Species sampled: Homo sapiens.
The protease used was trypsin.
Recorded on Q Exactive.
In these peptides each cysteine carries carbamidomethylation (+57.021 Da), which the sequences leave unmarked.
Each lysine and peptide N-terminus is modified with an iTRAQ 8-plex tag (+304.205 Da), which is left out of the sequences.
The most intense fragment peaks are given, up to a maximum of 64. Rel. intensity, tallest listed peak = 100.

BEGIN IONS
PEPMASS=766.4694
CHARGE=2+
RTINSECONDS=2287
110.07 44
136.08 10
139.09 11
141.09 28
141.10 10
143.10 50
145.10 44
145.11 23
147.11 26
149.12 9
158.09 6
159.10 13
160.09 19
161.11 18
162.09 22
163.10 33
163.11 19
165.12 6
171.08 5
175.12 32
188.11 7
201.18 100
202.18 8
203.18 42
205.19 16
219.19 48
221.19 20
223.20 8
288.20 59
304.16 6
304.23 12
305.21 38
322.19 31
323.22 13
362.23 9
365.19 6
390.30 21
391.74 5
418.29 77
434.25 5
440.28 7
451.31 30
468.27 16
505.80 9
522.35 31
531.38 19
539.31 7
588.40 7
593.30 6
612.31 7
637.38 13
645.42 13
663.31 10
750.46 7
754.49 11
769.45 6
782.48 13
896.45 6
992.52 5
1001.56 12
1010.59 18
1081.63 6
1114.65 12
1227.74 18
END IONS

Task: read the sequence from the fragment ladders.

The precursor sits at m/z 766.4694 with charge 2+, so the neutral mass is 1530.924 Da.

We read the y series from the C-terminus, starting from water plus a proton (19.018):
y1 451.31: +432.29 = K(+304.21)
y2 522.35: +71.04 = A
y3 637.38: +115.03 = D
y4 750.46: +113.08 = L/I
y ion 1001.56: +251.10 = a gap consistent with H + N
y ion 1114.65: +113.09 = L/I
Step from the final y ion to the whole peptide (MH+): 417.28 = L/I with the terminal +304.21

Here is the b series, read from the N-terminus and starting from a proton (1.007):
b1 418.29: +417.28 = L/I with the terminal +304.21
b2 531.38: +113.09 = L/I
b3 588.40: +57.02 = G
b4 645.42: +57.02 = G
b5 782.48: +137.06 = H
b7 1010.59: +228.11 = a gap consistent with D + L/I, or E + V, or M + P
b8 1081.63: +71.04 = A
Taking water and the last b ion from MH+ leaves 432.29 = K(+304.21)

The assignment is ILGGHLDAK, and calculation gives its mass as 1530.934 Da. Telling L from I takes more than these masses.

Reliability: secure, 99%
Marked peaks:
| m/z | ion |
|---|---|
| 451.31 | y1+ +K |
| 522.35 | y2+ +A |
| 637.38 | y3+ +D |
| 750.46 | y4+ +L |
| 1001.56 | y7+ +GGH |
| 1114.65 | y8+ +L |
| 418.29 | b1+ +I |
| 531.38 | b2+ +L |
| 588.40 | b3+ +G |
| 645.42 | b4+ +G |
| 782.48 | b5+ +H |
| 391.74 | b5++ |
| 1010.59 | b7+ +LD |
| 505.80 | b7++ |
| 1081.63 | b8+ +A |
| 390.30 | a1+ |
| 754.49 | a5+ |
| 365.19 | LGGH internal |
| 110.07 | imm. H |
| 305.21 | whole tag |